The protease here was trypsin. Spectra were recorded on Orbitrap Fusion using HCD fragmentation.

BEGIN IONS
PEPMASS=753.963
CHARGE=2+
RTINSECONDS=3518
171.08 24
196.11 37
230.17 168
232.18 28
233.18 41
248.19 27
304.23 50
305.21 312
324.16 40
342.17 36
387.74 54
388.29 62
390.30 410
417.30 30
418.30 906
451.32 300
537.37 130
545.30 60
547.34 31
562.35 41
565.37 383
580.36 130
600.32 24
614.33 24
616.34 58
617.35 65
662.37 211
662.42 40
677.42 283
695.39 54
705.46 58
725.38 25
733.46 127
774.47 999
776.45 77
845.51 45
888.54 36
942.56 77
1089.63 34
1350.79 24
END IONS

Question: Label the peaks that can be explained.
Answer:
mz,ion
451.32,y1 +K(+304.21)
580.36,y2 +E
677.42,y3 +P
774.47,y4 +P
387.74,y4++
845.51,y5 +A
942.56,y6 +P
1089.63,y7 +F
418.30,b1 +(+304.21)-L
565.37,b2 +F
662.42,b3 +P
733.46,b4 +A
562.35,y2-H2O
390.30,a1
537.37,a2
705.46,a4
324.16,internal PPE
305.21,intact tag

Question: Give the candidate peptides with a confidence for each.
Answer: (+304.21)-LFPAPPEK(+304.21) [99%]